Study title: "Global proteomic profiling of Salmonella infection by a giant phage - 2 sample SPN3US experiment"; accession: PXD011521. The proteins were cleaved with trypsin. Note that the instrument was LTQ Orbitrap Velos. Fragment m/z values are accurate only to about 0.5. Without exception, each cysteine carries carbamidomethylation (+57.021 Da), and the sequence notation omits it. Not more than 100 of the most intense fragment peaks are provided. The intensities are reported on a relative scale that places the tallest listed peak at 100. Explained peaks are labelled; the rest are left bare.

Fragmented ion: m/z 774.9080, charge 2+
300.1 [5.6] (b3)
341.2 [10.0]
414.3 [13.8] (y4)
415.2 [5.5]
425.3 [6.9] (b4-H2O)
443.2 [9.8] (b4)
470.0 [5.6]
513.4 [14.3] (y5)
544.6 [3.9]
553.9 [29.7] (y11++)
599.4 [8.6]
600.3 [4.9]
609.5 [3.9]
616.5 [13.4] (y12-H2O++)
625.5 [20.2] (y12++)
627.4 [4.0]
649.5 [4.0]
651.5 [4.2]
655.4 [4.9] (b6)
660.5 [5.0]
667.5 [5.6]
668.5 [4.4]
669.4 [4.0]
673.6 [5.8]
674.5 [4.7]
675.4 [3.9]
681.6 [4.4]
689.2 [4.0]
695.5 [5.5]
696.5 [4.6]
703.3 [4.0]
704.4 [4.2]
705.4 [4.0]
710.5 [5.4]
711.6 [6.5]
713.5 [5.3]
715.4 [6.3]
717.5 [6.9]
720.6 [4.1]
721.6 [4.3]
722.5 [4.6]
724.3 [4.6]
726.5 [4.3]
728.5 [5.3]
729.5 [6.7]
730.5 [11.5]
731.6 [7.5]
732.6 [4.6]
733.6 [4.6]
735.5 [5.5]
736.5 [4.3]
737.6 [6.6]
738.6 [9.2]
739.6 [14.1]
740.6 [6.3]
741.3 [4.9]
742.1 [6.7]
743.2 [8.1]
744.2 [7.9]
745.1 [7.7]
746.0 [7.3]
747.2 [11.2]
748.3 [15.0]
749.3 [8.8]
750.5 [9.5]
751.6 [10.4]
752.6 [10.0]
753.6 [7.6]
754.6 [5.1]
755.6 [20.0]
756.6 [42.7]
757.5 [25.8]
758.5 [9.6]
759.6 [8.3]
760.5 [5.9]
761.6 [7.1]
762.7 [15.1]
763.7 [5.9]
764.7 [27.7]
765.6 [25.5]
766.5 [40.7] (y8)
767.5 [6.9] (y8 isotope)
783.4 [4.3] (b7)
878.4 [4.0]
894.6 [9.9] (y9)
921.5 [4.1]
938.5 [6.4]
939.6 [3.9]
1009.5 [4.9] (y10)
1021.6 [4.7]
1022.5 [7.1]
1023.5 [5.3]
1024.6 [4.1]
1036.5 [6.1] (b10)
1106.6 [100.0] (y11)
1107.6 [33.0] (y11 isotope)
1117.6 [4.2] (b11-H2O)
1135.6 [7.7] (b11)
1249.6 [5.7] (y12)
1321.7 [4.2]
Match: EGIE(me)PDQPGVVGPIK
ID confidence: 90%
Elemental formula: C69H113N17O23
Theoretical neutral mass: 1547.8195 Da
Mass error: -11.7 ppm
Matched intensity: 36%
Bond coverage: 7 of 14
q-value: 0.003
Stretches of unproven order: E1-I3, P8-V10, G12-K15